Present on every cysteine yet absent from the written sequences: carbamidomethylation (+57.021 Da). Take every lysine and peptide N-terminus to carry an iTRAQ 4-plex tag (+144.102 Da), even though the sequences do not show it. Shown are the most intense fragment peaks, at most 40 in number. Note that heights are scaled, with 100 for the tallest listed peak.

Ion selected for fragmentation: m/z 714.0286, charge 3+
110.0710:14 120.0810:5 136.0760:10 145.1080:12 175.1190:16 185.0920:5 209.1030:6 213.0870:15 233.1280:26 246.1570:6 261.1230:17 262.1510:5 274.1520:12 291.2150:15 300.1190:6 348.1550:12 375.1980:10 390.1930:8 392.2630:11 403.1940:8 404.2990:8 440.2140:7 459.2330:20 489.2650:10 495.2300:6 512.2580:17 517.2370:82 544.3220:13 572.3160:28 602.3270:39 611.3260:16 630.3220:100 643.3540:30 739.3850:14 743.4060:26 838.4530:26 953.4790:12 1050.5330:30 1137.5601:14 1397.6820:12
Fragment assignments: y1+ +R = 175.12 | y3+ +AE = 375.20 | y4+ +H = 512.26 | y5+ +V = 611.33 | y6+ +Q = 739.39 | y7+ +V = 838.45 | y8+ +D = 953.48 | y9+ +P = 1050.53 | y10+ +S = 1137.56 | y12+ +PY = 1397.68 | b1+ +E = 274.15 | b2+ +E = 403.19 | b3+ +N = 517.24 | b4+ +L = 630.32 | b5+ +I = 743.41 | y4-NH3+ = 495.23 | a1+ = 246.16 | a4+ = 602.33 | SP internal = 185.09 | HA internal = 209.10 | PD internal = 213.09 | PY-CO internal = 233.13 | PY internal = 261.12 | SPD internal = 300.12 | PYS internal = 348.16 | PDVQ internal = 440.21 | imm(H) = 110.07 | imm(Y) = 136.08 | whole tag = 145.11
Peptide: EENLIPYSPDVQVHAER
Estimated probability: 99%
PTMs: only the fixed ones; Calculated mass: 2139.0718 Da; Matched intensity: 79%; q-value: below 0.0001; Source protein: ER membrane protein complex subunit 1 (Emc1, Q8C7X2); Measured neutral mass: 2139.064 Da; Residues the ladder does not order: P6-Y7, A15-E16

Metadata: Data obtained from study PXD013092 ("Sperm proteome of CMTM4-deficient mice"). Derived from Mus musculus. Sample conditions: material: sperm; itraq mix: Cmtm4 knockout and wild type. Enzyme: trypsin. The experiment used Q Exactive as its mass spectrometer.